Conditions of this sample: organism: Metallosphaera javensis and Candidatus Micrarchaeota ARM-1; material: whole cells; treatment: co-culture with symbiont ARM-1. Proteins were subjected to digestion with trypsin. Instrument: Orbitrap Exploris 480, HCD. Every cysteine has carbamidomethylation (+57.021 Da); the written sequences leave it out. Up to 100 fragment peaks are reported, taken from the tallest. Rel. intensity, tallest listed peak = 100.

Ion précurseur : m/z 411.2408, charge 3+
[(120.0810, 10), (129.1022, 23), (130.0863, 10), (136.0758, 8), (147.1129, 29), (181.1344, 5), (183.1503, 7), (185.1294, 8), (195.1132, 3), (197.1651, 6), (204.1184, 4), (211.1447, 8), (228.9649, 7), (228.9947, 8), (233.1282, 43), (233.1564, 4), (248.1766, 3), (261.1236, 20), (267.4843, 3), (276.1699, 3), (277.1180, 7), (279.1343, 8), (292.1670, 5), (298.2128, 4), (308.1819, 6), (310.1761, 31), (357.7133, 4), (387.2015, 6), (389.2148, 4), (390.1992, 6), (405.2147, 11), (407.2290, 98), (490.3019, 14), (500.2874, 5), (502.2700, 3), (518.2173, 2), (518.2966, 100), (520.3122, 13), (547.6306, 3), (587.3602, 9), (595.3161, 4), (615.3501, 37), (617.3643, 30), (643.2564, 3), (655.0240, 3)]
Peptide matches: {"KFELPPLPYK": "99%"}
Modifications: none
Elemental formula: C62H94N12O14
Monoisotopic mass: 1230.7012 Da
Error: -0.5 ppm
Backbone bonds with an ion: 8 of 9
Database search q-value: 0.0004
Precursor neutral mass: 1230.701 Da
Order taken from the database: K1-F2
Fragment matches:
120.0810,F immonium
129.1022,y1-H2O
130.0863,y1-NH3
136.0758,Y immonium
147.1129,y1
183.1503,internal LP-CO
195.1132,internal PP
204.1184,y3^2
211.1447,internal LP
233.1282,internal PY-CO
248.1766,a2
261.1236,internal PY
276.1699,b2
277.1180,internal FE
292.1670,y2-H2O
308.1819,b5^2
310.1761,y2
357.7133,y6^2
387.2015,b3-H2O
390.1992,y3-NH3
405.2147,b3
407.2290,y3
490.3019,a4
500.2874,b4-H2O
518.2966,b4
520.3122,y4
615.3501,b5
617.3643,y5